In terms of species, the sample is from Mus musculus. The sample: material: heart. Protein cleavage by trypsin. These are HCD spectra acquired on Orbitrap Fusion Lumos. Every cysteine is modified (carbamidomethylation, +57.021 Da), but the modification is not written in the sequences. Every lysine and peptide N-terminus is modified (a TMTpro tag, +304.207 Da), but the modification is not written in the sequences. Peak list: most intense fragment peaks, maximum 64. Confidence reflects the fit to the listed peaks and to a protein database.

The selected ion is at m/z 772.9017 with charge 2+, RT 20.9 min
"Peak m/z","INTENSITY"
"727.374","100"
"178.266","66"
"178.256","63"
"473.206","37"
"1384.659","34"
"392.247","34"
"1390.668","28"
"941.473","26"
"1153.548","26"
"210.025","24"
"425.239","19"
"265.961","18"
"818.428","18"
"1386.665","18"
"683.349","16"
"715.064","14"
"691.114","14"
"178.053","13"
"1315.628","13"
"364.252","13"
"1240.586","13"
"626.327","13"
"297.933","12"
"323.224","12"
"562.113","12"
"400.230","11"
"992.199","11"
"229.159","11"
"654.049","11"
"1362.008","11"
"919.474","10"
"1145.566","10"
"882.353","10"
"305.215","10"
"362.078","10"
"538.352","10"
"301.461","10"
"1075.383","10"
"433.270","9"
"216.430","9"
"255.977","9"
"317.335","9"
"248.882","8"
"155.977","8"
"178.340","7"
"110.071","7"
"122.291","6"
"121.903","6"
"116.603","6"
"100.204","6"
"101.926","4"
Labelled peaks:
- 400.23: y3 +QPR
- 626.33: y5 +PE
- 727.37: y6 +T
- 941.47: y8 +VD
- 1153.55: y10 +PD
- 392.25: b1 +S
- 818.43: b5
- 919.47: b6 +T
- 1145.57: b8 +PE
- 364.25: a1
- 305.22: whole tag
Top hit: SPDVDTPEQPR
Estimated confidence: secure
Theoretical neutral mass: 1543.7803 Da | Precursor mass error: +5.5 ppm | Explained intensity: 31% | Cleavages seen: 5 of 10 | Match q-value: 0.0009 | Protein match: Proline rich basic protein 1 (Prob1, A0A087WR45) | Precursor neutral mass: 1543.789 Da | Order not shown by the fragments: P2-D3, V4-D5, P7-E8, Q9-R11